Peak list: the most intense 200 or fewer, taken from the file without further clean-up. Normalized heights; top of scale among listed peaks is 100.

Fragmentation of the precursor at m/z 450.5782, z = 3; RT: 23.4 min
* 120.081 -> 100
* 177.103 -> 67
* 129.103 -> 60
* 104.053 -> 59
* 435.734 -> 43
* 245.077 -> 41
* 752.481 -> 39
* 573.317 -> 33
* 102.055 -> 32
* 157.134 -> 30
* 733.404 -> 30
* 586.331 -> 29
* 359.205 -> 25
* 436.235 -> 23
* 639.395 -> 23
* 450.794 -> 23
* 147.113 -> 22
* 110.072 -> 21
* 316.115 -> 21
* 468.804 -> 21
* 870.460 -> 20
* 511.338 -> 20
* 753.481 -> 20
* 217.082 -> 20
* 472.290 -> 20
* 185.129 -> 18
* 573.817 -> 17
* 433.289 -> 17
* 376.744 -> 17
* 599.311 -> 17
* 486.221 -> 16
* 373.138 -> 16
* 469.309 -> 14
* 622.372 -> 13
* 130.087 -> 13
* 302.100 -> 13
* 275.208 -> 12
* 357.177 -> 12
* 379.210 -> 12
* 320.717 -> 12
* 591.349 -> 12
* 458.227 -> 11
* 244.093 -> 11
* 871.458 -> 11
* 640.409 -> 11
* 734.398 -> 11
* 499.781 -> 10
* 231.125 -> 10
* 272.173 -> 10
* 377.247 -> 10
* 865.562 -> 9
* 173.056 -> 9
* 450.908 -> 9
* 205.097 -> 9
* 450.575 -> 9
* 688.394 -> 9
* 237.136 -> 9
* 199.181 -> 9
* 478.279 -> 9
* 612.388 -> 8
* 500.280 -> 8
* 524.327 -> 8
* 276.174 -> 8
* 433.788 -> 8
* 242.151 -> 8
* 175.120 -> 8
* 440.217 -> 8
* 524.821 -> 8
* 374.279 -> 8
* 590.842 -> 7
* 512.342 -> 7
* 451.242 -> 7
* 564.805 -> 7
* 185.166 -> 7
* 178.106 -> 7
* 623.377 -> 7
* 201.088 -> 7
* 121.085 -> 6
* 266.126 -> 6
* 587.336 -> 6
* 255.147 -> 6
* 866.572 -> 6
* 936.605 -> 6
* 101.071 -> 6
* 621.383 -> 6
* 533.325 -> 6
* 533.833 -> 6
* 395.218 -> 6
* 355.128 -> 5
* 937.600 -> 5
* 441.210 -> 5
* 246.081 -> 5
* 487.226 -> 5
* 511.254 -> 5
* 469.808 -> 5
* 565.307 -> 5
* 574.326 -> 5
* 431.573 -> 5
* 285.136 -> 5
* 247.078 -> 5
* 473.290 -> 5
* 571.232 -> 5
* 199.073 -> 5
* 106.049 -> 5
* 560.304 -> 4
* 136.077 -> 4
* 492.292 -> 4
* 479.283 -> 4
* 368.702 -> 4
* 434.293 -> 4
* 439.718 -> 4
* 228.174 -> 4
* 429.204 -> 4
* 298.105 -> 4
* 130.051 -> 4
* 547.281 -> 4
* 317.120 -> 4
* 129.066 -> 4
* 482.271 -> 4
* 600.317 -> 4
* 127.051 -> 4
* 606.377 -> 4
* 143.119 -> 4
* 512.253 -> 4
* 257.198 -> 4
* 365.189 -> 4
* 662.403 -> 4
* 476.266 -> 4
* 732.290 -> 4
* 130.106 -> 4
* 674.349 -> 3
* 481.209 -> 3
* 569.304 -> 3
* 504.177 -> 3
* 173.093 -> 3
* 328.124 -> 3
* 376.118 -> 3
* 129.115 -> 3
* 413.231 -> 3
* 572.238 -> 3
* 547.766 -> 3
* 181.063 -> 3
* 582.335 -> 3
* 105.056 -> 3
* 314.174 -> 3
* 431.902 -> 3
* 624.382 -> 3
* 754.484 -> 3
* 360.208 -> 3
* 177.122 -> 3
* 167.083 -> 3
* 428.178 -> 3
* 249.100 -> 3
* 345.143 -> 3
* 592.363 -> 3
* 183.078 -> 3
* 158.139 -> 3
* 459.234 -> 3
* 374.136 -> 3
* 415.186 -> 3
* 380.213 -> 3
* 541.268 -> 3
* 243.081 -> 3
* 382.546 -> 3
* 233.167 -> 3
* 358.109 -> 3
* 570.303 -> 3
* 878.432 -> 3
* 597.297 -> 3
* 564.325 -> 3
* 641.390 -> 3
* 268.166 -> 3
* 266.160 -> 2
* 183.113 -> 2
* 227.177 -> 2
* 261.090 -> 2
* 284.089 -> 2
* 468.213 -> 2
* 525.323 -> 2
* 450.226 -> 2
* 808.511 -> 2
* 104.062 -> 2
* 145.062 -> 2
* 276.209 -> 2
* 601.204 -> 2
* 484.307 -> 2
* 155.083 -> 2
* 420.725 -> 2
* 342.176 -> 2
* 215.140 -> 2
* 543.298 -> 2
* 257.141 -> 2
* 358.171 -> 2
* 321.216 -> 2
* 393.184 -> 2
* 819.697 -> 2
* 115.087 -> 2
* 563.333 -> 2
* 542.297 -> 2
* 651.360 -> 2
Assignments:
110.072  H immonium
120.081  F immonium
121.085  F immonium 13C
129.115  R immonium
175.120  y1
177.103  a2
178.106  a2 13C
205.097  b2
255.147  y2-NH3
272.173  y2
342.176  y3-NH3
359.205  y3
360.208  y3 13C
382.546  y9³⁺
413.231  int(FKH)
435.734  y7²⁺
436.235  y7²⁺ 13C
439.718  b7²⁺
450.575  precursor³⁺
450.908  precursor³⁺ 13C
451.242  precursor³⁺ 13C2
472.290  y4
473.290  y4 13C
499.781  y8²⁺
500.280  y8²⁺ 13C
560.304  int(FFKH)
564.805  y9-NH3²⁺
565.307  y9-NH3²⁺ 13C
569.304  y5-NH3
570.303  y5-NH3 13C
573.317  y9²⁺
573.817  y9²⁺ 13C
586.331  y5
587.336  y5 13C
599.311  b5-H2O
600.317  b5-H2O 13C
733.404  y6
870.460  y7
871.458  y7 13C
878.432  b7
Top candidate: GFFKHFNISPR
Est. probability: 99%
Mass error: +6.5 ppm
Share of listed intensity explained: 33%
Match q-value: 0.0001
From protein: Uncharacterized protein (SAMN02745219_02948, A0A1M6KQQ0)
Position in protein: 73-83
Neutral mass: 1348.713 Da
Residues the ladder does not order: G1-F2
Looks chimeric with: IAGDEMDEAIIQHVKK, charge 4, m/z 449.99; its peaks: y1 147.113, b2 185.129, b3 242.151, y2 275.208, b4 357.177, y3 374.279, b5 486.221, y4 511.338, y5 639.395, b7 732.290, y6 752.481, y7 865.562, y8 936.605

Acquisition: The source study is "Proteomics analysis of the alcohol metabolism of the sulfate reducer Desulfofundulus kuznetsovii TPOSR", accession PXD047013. Taxon: Desulfofundulus sp. TPOSR. Recorded for this sample: strain: TPOSR (DSM 110707); genome: GCF_011393055.1; material: cells; treatment: lactate (20 mM) as electron donor; time: mid-exponential phase. enzyme=trypsin. Acquisition: HCD on Orbitrap Exploris 480.